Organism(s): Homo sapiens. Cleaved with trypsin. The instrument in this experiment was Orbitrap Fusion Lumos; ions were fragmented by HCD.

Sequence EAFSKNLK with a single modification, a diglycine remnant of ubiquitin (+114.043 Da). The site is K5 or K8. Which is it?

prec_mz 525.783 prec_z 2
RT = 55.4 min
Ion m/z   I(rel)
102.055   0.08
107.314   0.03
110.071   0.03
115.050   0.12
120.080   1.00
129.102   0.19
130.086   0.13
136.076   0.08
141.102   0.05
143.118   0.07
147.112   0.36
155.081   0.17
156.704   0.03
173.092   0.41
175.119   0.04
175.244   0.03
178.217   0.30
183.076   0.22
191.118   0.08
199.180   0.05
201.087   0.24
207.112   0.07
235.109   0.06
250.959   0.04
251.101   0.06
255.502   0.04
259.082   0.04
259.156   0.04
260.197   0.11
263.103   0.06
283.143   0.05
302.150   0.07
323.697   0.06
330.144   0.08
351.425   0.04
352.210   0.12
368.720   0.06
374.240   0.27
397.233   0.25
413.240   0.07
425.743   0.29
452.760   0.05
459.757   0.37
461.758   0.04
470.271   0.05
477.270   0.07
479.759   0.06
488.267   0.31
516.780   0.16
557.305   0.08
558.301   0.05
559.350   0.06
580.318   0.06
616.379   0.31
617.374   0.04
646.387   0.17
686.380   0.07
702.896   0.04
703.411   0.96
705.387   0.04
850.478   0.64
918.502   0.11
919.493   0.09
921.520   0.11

Site assignment: K5 (EAFSK(+114.04)NLK). K5 accounts for y1 at 147.112 and y2 at 260.197, which K8 cannot do.

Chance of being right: 99%
Interpreted peaks: 102.055 [a1], 120.080 [immonium F], 129.102 [y1-H2O], 130.086 [y1-NH3], 147.112 [y1], 173.092 [a2], 183.076 [b2-H2O], 201.087 [b2], 207.112 [int(FS-CO)], 235.109 [int(FS)], 260.197 [y2], 330.144 [b3-H2O], 352.210 [y5^2], 374.240 [y3], 425.743 [y6^2], 470.271 [int(K(+114.04)NL)], 516.780 [parent-H2O^2], 557.305 [int(SK(+114.04)NL)], 616.379 [y4], 686.380 [y5-NH3], 703.411 [y5], 850.478 [y6], 921.520 [y7]